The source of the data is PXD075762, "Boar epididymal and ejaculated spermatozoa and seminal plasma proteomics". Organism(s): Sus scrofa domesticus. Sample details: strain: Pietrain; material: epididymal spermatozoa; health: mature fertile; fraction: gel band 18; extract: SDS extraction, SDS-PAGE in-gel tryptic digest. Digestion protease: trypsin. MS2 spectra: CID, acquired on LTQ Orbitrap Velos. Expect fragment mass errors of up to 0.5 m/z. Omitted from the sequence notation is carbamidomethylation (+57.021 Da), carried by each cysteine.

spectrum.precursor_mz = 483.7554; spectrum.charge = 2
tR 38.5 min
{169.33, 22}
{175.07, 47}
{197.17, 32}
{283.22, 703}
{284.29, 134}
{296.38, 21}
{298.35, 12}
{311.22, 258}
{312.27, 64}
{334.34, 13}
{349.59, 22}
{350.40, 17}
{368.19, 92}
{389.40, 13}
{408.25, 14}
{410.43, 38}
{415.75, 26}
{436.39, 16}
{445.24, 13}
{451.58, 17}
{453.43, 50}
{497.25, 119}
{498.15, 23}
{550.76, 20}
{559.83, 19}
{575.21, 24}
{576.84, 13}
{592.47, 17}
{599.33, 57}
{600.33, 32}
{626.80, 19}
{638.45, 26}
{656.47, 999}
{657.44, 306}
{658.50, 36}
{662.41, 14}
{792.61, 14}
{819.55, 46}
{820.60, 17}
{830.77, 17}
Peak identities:
| m/z | ion |
|---|---|
| 175.07 | y1 +R |
| 599.33 | y5 |
| 656.47 | y6 +G |
| 819.55 | y7 +Y |
| 410.43 | y7 2+ |
| 311.22 | b2 +FY |
| 368.19 | b3 +G |
| 497.25 | b4 +E |
| 453.43 | y4-NH3 |
| 638.45 | y6-H2O |
| 283.22 | a2 |
| 498.15 | b4 iso1 |
| 657.44 | y6 iso1 |
| 820.60 | y7 iso1 |
Best match: FYGEPVVR [99%]
Modified residues: none
Elemental formula: C46H67N11O12
Calculated mass: 965.4971 Da
Error: -0.8 ppm
Matched intensity: 81%
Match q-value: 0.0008
Precursor neutral mass: 965.496 Da
Residues the ladder does not order: P5-V7